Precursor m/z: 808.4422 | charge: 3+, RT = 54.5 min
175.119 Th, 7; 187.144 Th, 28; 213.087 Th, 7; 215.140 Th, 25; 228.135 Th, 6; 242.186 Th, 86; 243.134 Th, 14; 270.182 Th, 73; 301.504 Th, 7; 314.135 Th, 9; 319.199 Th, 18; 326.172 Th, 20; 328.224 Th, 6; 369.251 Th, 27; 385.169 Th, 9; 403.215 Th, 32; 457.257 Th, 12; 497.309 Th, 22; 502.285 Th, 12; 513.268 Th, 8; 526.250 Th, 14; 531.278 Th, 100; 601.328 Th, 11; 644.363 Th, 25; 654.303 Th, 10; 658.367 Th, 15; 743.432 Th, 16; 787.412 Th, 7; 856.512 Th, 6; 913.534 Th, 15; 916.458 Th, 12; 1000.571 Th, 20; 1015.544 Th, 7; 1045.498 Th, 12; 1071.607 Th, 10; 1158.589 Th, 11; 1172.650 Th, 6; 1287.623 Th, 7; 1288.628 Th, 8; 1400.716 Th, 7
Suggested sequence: [Carbamidomethyl]-IVVQPLDAEQTTASGLVIPDTAK (prob. 70%)
Observed mass: 2422.305 Da
Peak labels: 319.20: y3 +TAK, 531.28: y5 +PD, 644.36: y6 +I, 743.43: y7 +V, 856.51: y8 +L, 913.53: y9 +G, 1000.57: y10 +S, 1071.61: y11 +A, 1172.65: y12 +T, 270.18: b2 +[Carbamidomethyl]-IV, 369.25: b3 +V, 497.31: b4 +Q, 513.27: y5-H2O, 242.19: a2, 213.09: internal-PD, 228.14: internal-VQ, 314.14: internal-PDT, 326.17: internal-PLD, 526.25: internal-PLDAE

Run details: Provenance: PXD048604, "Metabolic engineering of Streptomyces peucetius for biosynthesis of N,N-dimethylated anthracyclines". The sample comes from Streptomyces peucetius subsp. caesius. Peptides were generated by digestion with trypsin. These are HCD spectra acquired on Q Exactive HF.